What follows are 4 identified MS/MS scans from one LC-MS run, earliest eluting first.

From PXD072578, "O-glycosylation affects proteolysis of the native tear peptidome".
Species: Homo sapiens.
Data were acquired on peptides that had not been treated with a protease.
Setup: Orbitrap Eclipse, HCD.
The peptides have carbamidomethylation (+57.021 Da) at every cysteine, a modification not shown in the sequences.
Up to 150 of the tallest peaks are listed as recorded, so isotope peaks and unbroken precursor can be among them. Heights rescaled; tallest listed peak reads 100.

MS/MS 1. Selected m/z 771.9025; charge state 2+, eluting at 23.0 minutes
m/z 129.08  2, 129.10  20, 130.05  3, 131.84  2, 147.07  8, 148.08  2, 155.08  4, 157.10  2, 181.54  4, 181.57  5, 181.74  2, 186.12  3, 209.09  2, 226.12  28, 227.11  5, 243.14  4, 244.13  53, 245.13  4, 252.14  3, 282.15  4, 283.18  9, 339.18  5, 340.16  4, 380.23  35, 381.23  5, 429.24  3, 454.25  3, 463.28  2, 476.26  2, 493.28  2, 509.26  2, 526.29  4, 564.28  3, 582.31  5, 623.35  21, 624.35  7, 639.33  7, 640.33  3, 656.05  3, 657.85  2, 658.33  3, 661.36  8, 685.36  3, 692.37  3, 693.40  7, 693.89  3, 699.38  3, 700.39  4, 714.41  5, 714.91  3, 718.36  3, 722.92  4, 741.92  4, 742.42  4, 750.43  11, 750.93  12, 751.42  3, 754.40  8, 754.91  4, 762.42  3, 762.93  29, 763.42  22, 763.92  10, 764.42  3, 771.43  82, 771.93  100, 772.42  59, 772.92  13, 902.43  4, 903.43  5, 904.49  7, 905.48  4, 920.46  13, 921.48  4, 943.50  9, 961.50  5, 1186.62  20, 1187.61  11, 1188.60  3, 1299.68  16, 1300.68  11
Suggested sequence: GGNKPQGPPSPPGKPQ [0.99]
Calculated mass: 1541.7950 Da
Explained intensity: 42%
Bonds covered: 10 of 15
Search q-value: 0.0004
From protein: Basic salivary proline-rich protein 2 (PRB2, P02812)
Position in protein: 43-58
Precursor neutral mass: 1541.790 Da
Labelled peaks:
- 147.07: y1
- 244.13: y2
- 429.24: y4
- 526.29: y5
- 623.35: y6
- 904.49: y9
- 961.50: y10
- 1186.62: y12
- 657.85: y13^2
- 454.25: b5
- 582.31: b6
- 639.33: b7
- 920.46: b10
- 509.26: b11^2
- 1299.68: b14
- 130.05: y1-17
- 226.12: y2-18
- 692.37: y7-18
- 943.50: y10-18
- 339.18: b4-18
- 340.16: b4-17
- 564.28: b6-18
- 718.36: b8-18
- 902.43: b10-18
- 903.43: b10-17
- 155.08: internal GP
- 186.12: internal GK
- 252.14: internal GPP
- 282.15: internal PPS
- 283.18: internal PGK
- 380.23: internal PPGK
- 148.08: y1 13C
- 245.13: y2 13C
- 381.23: internal PPGK 13C
- 624.35: y6 13C
- 640.33: b7 13C
- 905.48: y9 13C
- 1187.61: y12 13C
- 1300.68: b14 13C

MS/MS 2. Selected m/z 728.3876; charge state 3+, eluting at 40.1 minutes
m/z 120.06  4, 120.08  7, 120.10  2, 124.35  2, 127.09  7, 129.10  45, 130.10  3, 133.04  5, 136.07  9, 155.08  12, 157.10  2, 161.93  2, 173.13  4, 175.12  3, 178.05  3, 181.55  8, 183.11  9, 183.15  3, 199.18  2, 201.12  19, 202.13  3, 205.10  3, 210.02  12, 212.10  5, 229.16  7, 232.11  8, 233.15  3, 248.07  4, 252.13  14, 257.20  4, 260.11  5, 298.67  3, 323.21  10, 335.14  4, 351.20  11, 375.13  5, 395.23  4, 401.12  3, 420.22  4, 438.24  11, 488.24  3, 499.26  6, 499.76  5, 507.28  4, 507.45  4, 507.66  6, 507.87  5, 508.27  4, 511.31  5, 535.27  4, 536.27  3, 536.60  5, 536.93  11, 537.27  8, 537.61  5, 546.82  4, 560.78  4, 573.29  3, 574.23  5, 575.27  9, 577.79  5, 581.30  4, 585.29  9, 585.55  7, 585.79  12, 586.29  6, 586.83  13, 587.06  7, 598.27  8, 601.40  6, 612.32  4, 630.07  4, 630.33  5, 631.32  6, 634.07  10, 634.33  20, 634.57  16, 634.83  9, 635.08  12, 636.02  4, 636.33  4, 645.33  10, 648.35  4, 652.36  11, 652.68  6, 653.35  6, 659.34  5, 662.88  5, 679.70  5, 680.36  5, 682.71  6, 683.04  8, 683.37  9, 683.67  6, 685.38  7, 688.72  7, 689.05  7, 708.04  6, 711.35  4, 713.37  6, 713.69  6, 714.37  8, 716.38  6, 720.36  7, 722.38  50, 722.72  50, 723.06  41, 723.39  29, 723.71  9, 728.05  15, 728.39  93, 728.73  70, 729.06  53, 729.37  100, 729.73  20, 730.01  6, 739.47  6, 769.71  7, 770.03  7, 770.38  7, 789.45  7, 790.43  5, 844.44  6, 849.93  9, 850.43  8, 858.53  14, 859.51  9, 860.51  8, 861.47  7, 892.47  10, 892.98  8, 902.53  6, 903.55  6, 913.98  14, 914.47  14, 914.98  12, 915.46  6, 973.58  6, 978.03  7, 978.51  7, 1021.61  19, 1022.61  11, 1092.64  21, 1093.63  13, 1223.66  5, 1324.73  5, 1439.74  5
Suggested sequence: EVKKCVDTMAYEKRVLIT [0.99]
Calculated mass: 2182.1490 Da
Explained intensity: 40%
Bonds covered: 13 of 17
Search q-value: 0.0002
From protein: Secretoglobin family 1D member 1 (SCGB1D1, O95968)
Position in protein: 61-78
Precursor neutral mass: 2182.141 Da
Labelled peaks:
- 233.15: y2
- 601.40: y5
- 858.53: y7
- 1021.61: y8
- 511.31: y8^2
- 1092.64: y9
- 546.82: y9^2
- 1223.66: y10
- 1324.73: y11
- 662.88: y11^2
- 1439.74: y12
- 849.93: y14^2
- 913.98: y15^2
- 978.03: y16^2
- 652.36: y16^3
- 685.38: y17^3
- 645.33: b5
- 201.12: a2
- 722.38: prec-18^3
- 728.39: prec^3
- 133.04: C(cam) immonium
- 136.07: Y immonium
- 202.13: a2 13C
- 722.72: prec-18^3 13C
- 723.06: prec-18^3 13C2
- 723.39: prec-18^3 13C3
- 728.73: prec^3 13C
- 729.06: prec^3 13C2
- 850.43: y14^2 13C
- 1022.61: y8 13C
- 1093.63: y9 13C

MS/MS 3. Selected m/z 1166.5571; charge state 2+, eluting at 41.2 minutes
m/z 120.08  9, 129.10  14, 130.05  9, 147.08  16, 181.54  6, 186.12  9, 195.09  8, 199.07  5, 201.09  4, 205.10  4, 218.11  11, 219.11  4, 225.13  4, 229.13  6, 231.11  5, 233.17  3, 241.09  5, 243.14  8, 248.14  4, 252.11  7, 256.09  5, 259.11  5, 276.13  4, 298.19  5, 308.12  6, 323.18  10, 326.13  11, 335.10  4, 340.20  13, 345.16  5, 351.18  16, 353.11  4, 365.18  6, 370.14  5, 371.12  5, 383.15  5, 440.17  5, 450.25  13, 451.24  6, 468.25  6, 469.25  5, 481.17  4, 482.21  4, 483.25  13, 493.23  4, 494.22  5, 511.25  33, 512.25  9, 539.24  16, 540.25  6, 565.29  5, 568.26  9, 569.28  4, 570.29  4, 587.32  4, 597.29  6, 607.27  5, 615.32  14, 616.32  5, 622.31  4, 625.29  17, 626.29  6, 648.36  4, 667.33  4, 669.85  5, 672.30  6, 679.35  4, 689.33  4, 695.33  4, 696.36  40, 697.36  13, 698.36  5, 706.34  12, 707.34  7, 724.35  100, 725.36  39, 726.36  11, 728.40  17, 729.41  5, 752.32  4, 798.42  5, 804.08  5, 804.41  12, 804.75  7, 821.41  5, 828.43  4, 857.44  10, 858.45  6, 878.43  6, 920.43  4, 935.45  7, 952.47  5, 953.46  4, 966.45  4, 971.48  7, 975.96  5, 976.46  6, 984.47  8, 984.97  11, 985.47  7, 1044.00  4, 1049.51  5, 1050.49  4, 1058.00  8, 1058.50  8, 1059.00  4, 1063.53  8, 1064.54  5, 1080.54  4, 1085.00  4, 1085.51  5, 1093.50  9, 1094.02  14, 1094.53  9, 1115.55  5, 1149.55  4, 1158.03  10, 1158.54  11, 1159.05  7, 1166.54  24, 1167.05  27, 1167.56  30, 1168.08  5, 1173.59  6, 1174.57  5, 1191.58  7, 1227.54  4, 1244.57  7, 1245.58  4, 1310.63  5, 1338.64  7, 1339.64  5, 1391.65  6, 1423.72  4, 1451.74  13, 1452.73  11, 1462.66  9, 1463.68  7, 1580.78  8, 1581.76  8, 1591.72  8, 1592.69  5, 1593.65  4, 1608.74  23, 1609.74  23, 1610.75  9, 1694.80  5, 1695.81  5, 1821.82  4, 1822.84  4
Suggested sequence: GKGMHGGVPGGKQFIENGSEFAQ [0.99]
Calculated mass: 2331.1066 Da
Explained intensity: 60%
Bonds covered: 19 of 22
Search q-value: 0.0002
From protein: Extracellular glycoprotein lacritin (LACRT, Q9GZZ8)
Position in protein: 103-125
Precursor neutral mass: 2331.100 Da
Labelled peaks:
- 147.08: y1
- 218.11: y2
- 365.18: y3
- 494.22: y4
- 752.32: y7
- 1608.74: y15
- 186.12: b2
- 243.14: b3
- 511.25: b5
- 568.26: b6
- 625.29: b7
- 724.35: b8
- 821.41: b9
- 878.43: b10
- 935.45: b11
- 1063.53: b12
- 1191.58: b13
- 1338.64: b14
- 669.85: b14^2
- 1451.74: b15
- 1580.78: b16
- 1694.80: b17
- 984.47: b20^2
- 1058.00: b21^2
- 1093.50: b22^2
- 130.05: y1-17
- 201.09: y2-17
- 1591.72: y15-17
- 225.13: b3-18
- 493.23: b5-18
- 607.27: b7-18
- 706.34: b8-18
- 707.34: b8-17
- 1173.59: b13-18
- 1174.57: b13-17
- 975.96: b20-17^2
- 1049.51: b21-17^2
- 1085.00: b22-17^2
- 483.25: a5
- 597.29: a7
- 696.36: a8
- 1158.03: prec-17^2
- 195.09: internal HG
- 219.11: internal FA
- 248.14: internal QF-28
- 252.11: internal HGG
- 276.13: internal QF
- 326.13: internal GMH
- 340.20: internal PGGK
- 351.18: internal HGGV
- 468.25: internal PGGKQ
- 615.32: internal PGGKQF
- 120.08: F immonium
- 512.25: b5 13C
- 616.32: internal PGGKQF 13C
- 626.29: b7 13C
- 697.36: a8 13C
- 698.36: a8 13C2
- 725.36: b8 13C
- 726.36: b8 13C2
- 976.46: b20-17^2 13C
- 984.97: b20^2 13C
- 985.47: b20^2 13C2
- 1058.50: b21^2 13C
- 1059.00: b21^2 13C2
- 1064.54: b12 13C
- 1158.54: prec-17^2 13C
- 1159.05: prec-17^2 13C2
- 1339.64: b14 13C
- 1609.74: y15 13C
- 1610.75: y15 13C2
- 1695.81: b17 13C

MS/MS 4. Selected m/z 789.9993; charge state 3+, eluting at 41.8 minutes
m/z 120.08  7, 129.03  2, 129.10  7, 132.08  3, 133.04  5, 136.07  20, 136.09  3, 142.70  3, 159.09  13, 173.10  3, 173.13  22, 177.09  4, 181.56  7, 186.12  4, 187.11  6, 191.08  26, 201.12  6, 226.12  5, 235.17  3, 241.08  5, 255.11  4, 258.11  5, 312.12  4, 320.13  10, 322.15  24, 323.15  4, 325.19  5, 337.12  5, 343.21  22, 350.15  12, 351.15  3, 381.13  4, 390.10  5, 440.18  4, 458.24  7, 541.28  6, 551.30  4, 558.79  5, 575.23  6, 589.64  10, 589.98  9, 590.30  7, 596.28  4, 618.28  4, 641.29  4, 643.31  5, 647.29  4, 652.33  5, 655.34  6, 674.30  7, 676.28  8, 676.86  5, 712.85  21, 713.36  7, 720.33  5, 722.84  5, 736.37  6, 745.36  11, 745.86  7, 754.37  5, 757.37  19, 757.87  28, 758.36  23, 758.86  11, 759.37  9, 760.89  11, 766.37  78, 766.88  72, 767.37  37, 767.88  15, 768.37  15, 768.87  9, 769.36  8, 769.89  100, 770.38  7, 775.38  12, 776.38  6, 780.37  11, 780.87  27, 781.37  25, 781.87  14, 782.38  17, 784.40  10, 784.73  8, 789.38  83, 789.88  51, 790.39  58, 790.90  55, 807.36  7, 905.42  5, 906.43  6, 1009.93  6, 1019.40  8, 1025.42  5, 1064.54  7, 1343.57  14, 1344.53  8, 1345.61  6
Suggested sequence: YWCNDGKTPGAVNACHLSCSA [0.90]
Calculated mass: 2366.9831 Da
Explained intensity: 9%
Bonds covered: 6 of 20
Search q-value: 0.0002
From protein: Lysozyme C (LYZ, P61626)
Position in protein: 81-101
Precursor neutral mass: 2366.976 Da
Labelled peaks:
- 177.09: y2
- 337.12: y3
- 674.30: y6
- 1019.40: y9
- 1343.57: y13
- 1009.93: y19^2
- 350.15: b2
- 1025.42: b8
- 322.15: a2
- 133.04: C(cam) immonium
- 136.07: Y immonium
- 159.09: W immonium
- 351.15: b2 13C